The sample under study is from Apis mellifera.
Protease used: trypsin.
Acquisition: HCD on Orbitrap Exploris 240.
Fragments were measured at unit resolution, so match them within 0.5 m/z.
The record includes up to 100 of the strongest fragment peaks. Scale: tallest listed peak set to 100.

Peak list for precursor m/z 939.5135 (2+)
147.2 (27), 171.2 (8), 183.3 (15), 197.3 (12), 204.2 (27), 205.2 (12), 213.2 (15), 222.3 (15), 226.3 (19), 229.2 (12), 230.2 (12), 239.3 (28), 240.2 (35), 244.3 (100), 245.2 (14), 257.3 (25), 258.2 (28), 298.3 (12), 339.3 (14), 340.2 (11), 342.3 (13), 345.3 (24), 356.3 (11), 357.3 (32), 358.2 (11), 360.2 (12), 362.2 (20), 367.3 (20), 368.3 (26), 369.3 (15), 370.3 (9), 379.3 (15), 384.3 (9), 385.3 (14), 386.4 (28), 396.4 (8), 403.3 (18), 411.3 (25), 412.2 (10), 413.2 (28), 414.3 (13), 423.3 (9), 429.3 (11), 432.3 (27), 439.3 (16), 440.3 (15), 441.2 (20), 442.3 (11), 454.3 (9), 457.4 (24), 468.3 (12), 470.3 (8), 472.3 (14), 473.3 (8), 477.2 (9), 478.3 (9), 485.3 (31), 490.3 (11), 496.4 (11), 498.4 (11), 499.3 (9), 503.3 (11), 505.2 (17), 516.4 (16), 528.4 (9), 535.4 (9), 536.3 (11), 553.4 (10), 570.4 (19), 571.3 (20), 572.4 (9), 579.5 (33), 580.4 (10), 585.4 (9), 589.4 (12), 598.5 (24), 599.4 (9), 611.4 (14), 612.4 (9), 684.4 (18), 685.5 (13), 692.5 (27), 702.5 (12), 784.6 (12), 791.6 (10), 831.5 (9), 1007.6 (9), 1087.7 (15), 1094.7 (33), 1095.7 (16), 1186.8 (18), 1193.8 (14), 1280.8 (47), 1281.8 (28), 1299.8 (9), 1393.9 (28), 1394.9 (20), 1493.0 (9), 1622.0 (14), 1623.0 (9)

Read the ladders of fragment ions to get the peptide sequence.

Precursor record: m/z 939.5135 | charge 2+ | neutral mass 1877.012 Da.

With water plus a proton (19.018) as the starting point, the y ladder from the C-terminus reads:
y1 147.2: +128.2 = K/Q
y2 244.3: +97.1 = P
y3 345.3: +101.0 = T
y4 432.3: +87.0 = S
y5 579.5: +147.2 = F
y6 692.5: +113.0 = L/I
y7 791.6: +99.1 = V
y9 1007.6: +216.0 = a gap that could be C + L/I, or D + T, or E + S
y10 1094.7: +87.1 = S
y11 1193.8: +99.1 = V
y12 1280.8: +87.0 = S
y13 1393.9: +113.1 = L/I
y14 1493.0: +99.1 = V
y15 1622.0: +129.0 = E
Taking the last y ion from MH+ leaves 256.0 = possibly K/Q + K/Q

b series, read from the N-terminus, starting from a proton (1.007):
b2 257.3: +256.3 = possibly K/Q + K/Q
b3 386.4: +129.1 = E
b4 485.3: +98.9 = V
b5 598.5: +113.2 = L/I
b6 685.5: +87.0 = S
b7 784.6: +99.1 = V
b ion 1087.7: +303.1 = a gap that could be F + R, or M(+15.99) + R
b ion 1186.8: +99.1 = V
b ion 1299.8: +113.0 = L/I

These steps get as far as <gap 256.3>EVLSVS<gap 216.0>VLFSTP(K/Q), leaving the gaps open. Each L may be isoleucine.

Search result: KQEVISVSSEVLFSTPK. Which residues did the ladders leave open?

256.3 Da is KQ, whose residues add up to 256.154.
216.0 Da is SE, whose residues add up to 216.075.
Whole peptide: calculated 1877.015 Da, measured 1877.012.

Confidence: almost certain
Peak identities: 147.2 y1, 244.3 y2, 345.3 y3, 432.3 y4, 579.5 y5, 692.5 y6, 791.6 y7, 1007.6 y9, 1094.7 y10, 1193.8 y11, 1280.8 y12, 1393.9 y13, 1493.0 y14, 1622.0 y15, 257.3 b2, 386.4 b3, 485.3 b4, 598.5 b5, 685.5 b6, 784.6 b7, 1087.7 b10, 1186.8 b11, 1299.8 b12, 226.3 y2-H2O, 239.3 b2-H2O, 240.2 b2-NH3, 368.3 b3-H2O, 468.3 b4-NH3, 229.2 a2, 457.4 a4, 570.4 a5, 599.4 b5+i, 1095.7 y10+i, 1394.9 y13+i, 1623.0 y15+i